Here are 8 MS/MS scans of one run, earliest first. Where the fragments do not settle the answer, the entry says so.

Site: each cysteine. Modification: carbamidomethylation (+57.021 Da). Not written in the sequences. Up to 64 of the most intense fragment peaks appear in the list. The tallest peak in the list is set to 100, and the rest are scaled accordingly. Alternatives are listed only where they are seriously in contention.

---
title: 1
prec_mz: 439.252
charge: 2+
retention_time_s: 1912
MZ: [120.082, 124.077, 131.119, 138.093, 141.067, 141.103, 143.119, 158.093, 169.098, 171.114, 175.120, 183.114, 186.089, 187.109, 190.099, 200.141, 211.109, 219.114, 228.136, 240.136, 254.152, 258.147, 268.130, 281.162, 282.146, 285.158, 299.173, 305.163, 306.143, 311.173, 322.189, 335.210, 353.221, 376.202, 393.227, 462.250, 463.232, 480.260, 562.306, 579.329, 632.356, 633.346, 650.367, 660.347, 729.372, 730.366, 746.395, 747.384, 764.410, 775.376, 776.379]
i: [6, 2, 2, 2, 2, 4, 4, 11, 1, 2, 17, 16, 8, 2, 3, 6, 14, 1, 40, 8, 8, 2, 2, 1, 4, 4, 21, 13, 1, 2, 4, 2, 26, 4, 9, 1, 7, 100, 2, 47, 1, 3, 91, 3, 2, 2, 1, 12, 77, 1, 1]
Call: INAVSAFR (0.99)
Species: Homo sapiens
Explained peaks: 175.120 [y(1)] | 322.189 [y(2)] | 393.227 [y(3)] | 480.260 [y(4)] | 579.329 [y(5)] | 650.367 [y(6)] | 764.410 [y(7)] | 228.136 [b(2)] | 299.173 [b(3)] | 158.093 [y(1)-NH3] | 305.163 [y(2)-NH3] | 376.202 [y(3)-NH3] | 462.250 [y(4)-H2O] | 463.232 [y(4)-NH3] | 562.306 [y(5)-NH3] | 632.356 [y(6)-H2O] | 746.395 [y(7)-H2O] | 747.384 [y(7)-NH3] | 211.109 [b(2)-NH3] | 281.162 [b(3)-H2O] | 282.146 [b(3)-NH3] | 200.141 [a(2)] | 143.119 [internal AV-CO] | 169.098 [internal VS-H2O] | 171.114 [internal AV] | 186.089 [internal NA] | 187.109 [internal VS] | 219.114 [internal AF] | 240.136 [internal AVS-H2O] | 258.147 [internal AVS] | 285.158 [internal NAV] | 120.082 [imm(F)]

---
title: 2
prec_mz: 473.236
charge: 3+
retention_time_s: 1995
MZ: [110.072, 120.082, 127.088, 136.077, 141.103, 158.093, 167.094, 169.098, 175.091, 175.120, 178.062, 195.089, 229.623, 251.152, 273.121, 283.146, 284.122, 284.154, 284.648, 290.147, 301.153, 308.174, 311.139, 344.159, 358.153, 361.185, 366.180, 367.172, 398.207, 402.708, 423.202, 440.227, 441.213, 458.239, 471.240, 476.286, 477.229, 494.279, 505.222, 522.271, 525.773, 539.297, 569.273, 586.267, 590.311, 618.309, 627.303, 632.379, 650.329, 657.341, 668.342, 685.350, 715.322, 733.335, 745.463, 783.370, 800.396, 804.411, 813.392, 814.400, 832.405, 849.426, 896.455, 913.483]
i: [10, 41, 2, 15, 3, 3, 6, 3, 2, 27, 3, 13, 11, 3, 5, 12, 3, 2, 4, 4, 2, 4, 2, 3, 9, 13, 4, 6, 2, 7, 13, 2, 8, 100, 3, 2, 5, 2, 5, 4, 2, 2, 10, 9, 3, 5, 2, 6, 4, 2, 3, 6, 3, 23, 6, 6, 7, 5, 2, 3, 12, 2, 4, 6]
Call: FYGHLDVQPADR (0.99)
Species: Homo sapiens
Explained peaks: 175.120 [y(1)] | 290.147 [y(2)] | 361.185 [y(3)] | 458.239 [y(4)] | 229.623 [y(4)^2] | 800.396 [y(7)] | 913.483 [y(8)] | 525.773 [y(9)^2] | 311.139 [b(2)] | 505.222 [b(4)] | 618.309 [b(5)] | 733.335 [b(6)] | 367.172 [b(6)^2] | 832.405 [b(7)] | 158.093 [y(1)-NH3] | 273.121 [y(2)-NH3] | 344.159 [y(3)-NH3] | 440.227 [y(4)-H2O] | 441.213 [y(4)-NH3] | 569.273 [y(5)-NH3] | 284.648 [y(5)-H2O^2] | 668.342 [y(6)-NH3] | 783.370 [y(7)-NH3] | 896.455 [y(8)-NH3] | 627.303 [y(11)-NH3^2] | 715.322 [b(6)-H2O] | 814.400 [b(7)-H2O] | 283.146 [a(2)] | 477.229 [a(4)] | 590.311 [a(5)] | 804.411 [a(7)] | 141.103 [internal PA-CO] | 167.094 [internal GH-CO] | 169.098 [internal PA] | 195.089 [internal GH] | 251.152 [internal HL] | 308.174 [internal GHL] | 358.153 [internal YGH] | 366.180 [internal HLD] | 423.202 [internal GHLD] | 471.240 [internal YGHL] | 110.072 [imm(H)] | 120.082 [imm(F)] | 136.077 [imm(Y)]

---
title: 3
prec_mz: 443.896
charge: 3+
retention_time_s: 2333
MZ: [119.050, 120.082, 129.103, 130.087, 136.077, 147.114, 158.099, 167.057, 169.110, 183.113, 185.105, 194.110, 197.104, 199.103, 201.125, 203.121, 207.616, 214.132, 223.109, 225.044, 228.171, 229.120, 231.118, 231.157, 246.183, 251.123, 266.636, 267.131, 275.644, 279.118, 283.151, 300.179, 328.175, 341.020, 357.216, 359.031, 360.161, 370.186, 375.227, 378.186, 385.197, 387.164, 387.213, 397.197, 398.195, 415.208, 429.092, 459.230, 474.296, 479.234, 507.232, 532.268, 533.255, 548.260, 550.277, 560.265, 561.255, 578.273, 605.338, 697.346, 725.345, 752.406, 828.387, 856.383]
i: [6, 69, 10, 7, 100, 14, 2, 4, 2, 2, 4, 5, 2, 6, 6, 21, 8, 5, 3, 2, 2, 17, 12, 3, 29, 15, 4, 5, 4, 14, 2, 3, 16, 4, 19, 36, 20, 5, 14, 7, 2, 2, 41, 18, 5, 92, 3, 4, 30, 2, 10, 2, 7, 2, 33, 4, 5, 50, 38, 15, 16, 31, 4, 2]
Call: RGNSYFMVEVK (0.99)
Species: Homo sapiens
Explained peaks: 147.114 [y(1)] | 246.183 [y(2)] | 375.227 [y(3)] | 474.296 [y(4)] | 605.338 [y(5)] | 752.406 [y(6)] | 214.132 [b(2)] | 328.175 [b(3)] | 415.208 [b(4)] | 578.273 [b(5)] | 725.345 [b(6)] | 856.383 [b(7)] | 129.103 [y(1)-H2O] | 130.087 [y(1)-NH3] | 228.171 [y(2)-H2O] | 357.216 [y(3)-H2O] | 197.104 [b(2)-NH3] | 397.197 [b(4)-H2O] | 199.103 [b(4)-H2O^2] | 560.265 [b(5)-H2O] | 300.179 [a(3)] | 387.213 [a(4)] | 550.277 [a(5)] | 697.346 [a(6)] | 828.387 [a(7)] | 201.125 [internal VE-CO] | 203.121 [internal MV-CO] | 229.120 [internal VE] | 231.118 [internal MV] | 251.123 [internal FM-CO] | 279.118 [internal FM] | 360.161 [internal MVE] | 378.186 [internal FMV] | 459.230 [internal MVEV] | 507.232 [internal FMVE] | 120.082 [imm(F)] | 136.077 [imm(Y)]

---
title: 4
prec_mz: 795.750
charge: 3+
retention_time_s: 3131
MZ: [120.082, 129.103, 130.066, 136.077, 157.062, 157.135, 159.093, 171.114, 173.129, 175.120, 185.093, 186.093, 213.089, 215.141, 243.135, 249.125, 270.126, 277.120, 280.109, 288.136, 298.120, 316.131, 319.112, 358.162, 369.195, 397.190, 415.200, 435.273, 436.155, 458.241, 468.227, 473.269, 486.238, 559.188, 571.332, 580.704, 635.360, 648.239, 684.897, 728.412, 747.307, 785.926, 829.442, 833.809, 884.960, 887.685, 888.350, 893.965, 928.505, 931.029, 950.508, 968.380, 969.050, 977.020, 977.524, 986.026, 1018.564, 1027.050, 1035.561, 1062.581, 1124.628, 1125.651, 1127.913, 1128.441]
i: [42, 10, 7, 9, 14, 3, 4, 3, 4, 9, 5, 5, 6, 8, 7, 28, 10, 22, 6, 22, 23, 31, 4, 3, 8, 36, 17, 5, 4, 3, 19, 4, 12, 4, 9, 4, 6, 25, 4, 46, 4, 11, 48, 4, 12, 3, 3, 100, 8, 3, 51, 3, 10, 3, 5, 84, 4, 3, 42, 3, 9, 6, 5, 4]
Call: EWVAIESDSVQPVPRFRQEL (0.99)
Species: Homo sapiens
Explained peaks: 473.269 [y(7)^2] | 571.332 [y(9)^2] | 635.360 [y(10)^2] | 684.897 [y(11)^2] | 728.412 [y(12)^2] | 785.926 [y(13)^2] | 829.442 [y(14)^2] | 893.965 [y(15)^2] | 950.508 [y(16)^2] | 986.026 [y(17)^2] | 1035.561 [y(18)^2] | 316.131 [b(2)] | 415.200 [b(3)] | 486.238 [b(4)] | 243.135 [y(2)-H2O] | 928.505 [y(7)-NH3] | 1124.628 [y(9)-NH3] | 884.960 [y(15)-H2O^2] | 977.020 [y(17)-H2O^2] | 1027.050 [y(18)-NH3^2] | 298.120 [b(2)-H2O] | 397.190 [b(3)-H2O] | 468.227 [b(4)-H2O] | 288.136 [a(2)] | 458.241 [a(4)] | 171.114 [internal VA] | 120.082 [imm(F)] | 159.093 [imm(W)] | 977.524 [y(17)-H2O^2 iso1]

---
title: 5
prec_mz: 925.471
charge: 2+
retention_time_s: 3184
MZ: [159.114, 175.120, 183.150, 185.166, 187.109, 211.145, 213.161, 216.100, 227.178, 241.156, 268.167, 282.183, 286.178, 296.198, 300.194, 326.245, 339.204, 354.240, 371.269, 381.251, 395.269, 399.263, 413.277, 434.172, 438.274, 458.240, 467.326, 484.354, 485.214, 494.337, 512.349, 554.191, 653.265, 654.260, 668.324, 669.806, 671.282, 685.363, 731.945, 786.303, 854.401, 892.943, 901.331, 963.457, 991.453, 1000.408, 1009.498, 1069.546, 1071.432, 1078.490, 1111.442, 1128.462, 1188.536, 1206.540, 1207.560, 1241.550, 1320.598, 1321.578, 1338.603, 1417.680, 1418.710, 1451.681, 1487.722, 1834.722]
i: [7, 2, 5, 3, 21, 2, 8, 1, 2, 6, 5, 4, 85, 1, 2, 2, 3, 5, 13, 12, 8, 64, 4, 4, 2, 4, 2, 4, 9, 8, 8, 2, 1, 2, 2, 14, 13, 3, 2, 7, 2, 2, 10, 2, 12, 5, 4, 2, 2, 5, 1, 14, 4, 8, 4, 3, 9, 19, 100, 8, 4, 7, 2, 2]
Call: SVVLIPLGAVDDGEHSQN (0.90)
Species: Homo sapiens
Explained peaks: 485.214 [y(4)] | 671.282 [y(6)] | 786.303 [y(7)] | 901.331 [y(8)] | 1000.408 [y(9)] | 1071.432 [y(10)] | 1128.462 [y(11)] | 1241.550 [y(12)] | 1338.603 [y(13)] | 669.806 [y(13)^2] | 1451.681 [y(14)] | 187.109 [b(2)] | 286.178 [b(3)] | 399.263 [b(4)] | 512.349 [b(5)] | 653.265 [y(6)-H2O] | 654.260 [y(6)-NH3] | 1111.442 [y(11)-NH3] | 1320.598 [y(13)-H2O] | 1321.578 [y(13)-NH3] | 268.167 [b(3)-H2O] | 381.251 [b(4)-H2O] | 494.337 [b(5)-H2O] | 159.114 [a(2)] | 371.269 [a(4)] | 484.354 [a(5)] | 183.150 [internal IP-CO] | 185.166 [internal VL-CO] | 211.145 [internal IP] | 213.161 [internal VL] | 216.100 [internal SQ] | 227.178 [internal LI] | 326.245 [internal VLI] | 339.204 [internal PLGA] | 438.274 [internal PLGAV]

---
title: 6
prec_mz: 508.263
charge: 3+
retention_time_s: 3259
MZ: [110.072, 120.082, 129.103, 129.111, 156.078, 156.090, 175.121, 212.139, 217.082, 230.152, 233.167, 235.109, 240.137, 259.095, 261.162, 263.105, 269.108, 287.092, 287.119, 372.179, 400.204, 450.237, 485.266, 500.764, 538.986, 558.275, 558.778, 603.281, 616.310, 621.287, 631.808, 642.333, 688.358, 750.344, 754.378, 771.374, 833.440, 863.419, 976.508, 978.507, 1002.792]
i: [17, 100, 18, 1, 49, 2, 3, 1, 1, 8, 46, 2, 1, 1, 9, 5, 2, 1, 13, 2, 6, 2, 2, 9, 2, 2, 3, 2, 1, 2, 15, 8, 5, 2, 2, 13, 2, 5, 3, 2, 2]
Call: FLFDTKEEILMH (0.99)
Species: Homo sapiens
Explained peaks: 156.078 [y(1)] | 287.119 [y(2)] | 400.204 [y(3)] | 642.333 [y(5)] | 771.374 [y(6)] | 450.237 [y(7)^2] | 500.764 [y(8)^2] | 558.275 [y(9)^2] | 631.808 [y(10)^2] | 688.358 [y(11)^2] | 261.162 [b(2)] | 269.108 [y(2)-H2O] | 233.167 [a(2)] | 212.139 [internal TK-H2O] | 217.082 [internal DT] | 230.152 [internal TK] | 235.109 [internal FD-CO] | 259.095 [internal EE] | 263.105 [internal FD] | 372.179 [internal EEI] | 485.266 [internal EEIL] | 110.072 [imm(H)] | 120.082 [imm(F)] | 558.778 [y(9)^2 iso1]

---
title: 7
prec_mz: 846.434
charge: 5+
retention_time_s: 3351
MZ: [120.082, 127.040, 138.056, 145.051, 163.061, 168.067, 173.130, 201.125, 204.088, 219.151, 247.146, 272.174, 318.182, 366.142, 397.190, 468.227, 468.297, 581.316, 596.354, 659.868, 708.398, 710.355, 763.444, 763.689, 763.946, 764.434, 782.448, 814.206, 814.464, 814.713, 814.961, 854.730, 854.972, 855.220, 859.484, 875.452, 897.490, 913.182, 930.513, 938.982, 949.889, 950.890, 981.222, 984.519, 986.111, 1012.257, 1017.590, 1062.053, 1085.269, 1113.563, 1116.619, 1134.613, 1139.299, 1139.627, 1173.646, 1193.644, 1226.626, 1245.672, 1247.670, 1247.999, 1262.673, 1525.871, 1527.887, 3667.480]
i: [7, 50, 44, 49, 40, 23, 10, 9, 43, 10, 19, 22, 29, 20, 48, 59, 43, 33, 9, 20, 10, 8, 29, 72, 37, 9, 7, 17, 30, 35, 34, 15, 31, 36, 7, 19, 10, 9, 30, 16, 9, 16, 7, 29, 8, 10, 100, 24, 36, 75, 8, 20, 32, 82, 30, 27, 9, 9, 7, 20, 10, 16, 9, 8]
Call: [Acetyl]-LEKVFQYIDLHQDEFVQTLKEWVAIESDSVQPVPR (0.60); else something unlisted (0.40)
Explained peaks: 272.174 [y(2)] | 468.297 [y(4)] | 596.354 [y(5)] | 782.448 [y(7)] | 897.490 [y(8)] | 984.519 [y(9)] | 1113.563 [y(10)] | 120.082 [imm(F)]

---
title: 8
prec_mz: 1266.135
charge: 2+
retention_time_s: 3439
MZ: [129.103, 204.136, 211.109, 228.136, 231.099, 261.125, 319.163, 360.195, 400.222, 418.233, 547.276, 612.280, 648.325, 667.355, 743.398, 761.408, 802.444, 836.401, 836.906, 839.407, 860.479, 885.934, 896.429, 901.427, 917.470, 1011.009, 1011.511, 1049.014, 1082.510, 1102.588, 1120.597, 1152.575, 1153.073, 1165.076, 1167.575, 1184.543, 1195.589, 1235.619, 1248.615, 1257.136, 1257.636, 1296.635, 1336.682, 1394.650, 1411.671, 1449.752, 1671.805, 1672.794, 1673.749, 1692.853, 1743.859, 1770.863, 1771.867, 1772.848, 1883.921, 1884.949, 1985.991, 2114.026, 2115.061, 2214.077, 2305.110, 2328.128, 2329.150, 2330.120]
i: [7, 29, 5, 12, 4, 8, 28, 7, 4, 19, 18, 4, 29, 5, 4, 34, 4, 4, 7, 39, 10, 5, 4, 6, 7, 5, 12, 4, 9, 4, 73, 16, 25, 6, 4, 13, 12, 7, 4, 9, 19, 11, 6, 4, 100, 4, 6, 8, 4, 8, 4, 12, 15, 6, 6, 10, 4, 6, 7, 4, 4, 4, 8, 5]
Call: VQPADRGDGWLTDPYVLTEVDGK (0.99)
Species: Homo sapiens
Explained peaks: 204.136 [y(2)] | 319.163 [y(3)] | 418.233 [y(4)] | 547.276 [y(5)] | 648.325 [y(6)] | 761.408 [y(7)] | 860.479 [y(8)] | 1120.597 [y(10)] | 1235.619 [y(11)] | 1336.682 [y(12)] | 1449.752 [y(13)] | 1692.853 [y(15)] | 1011.009 [y(18)^2] | 1152.575 [y(21)^2] | 228.136 [b(2)] | 667.355 [b(6)] | 839.407 [b(8)] | 896.429 [b(9)] | 1082.510 [b(10)] | 1195.589 [b(11)] | 1296.635 [b(12)] | 1411.671 [b(13)] | 1671.805 [b(15)] | 836.401 [b(15)^2] | 1770.863 [b(16)] | 885.934 [b(16)^2] | 2114.026 [b(19)] | 2328.128 [b(21)] | 129.103 [y(1)-H2O] | 400.222 [y(4)-H2O] | 743.398 [y(7)-H2O] | 1102.588 [y(10)-H2O] | 211.109 [b(2)-NH3] | 1394.650 [b(13)-NH3] | 1049.014 [b(19)-NH3^2] | 1257.136 [precursor-H2O^2] | 231.099 [internal TE] | 261.125 [internal PY] | 360.195 [internal PYV] | 612.280 [internal PADRGD] | 836.906 [b(15)^2 iso1] | 1011.511 [y(18)^2 iso1] | 1153.073 [y(21)^2 iso1] | 1257.636 [precursor-H2O^2 iso1] | 1672.794 [b(15) iso1] | 1771.867 [b(16) iso1] | 2329.150 [b(21) iso1]

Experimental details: The sample was sourced from Homo sapiens. Spectra were acquired by HCD fragmentation.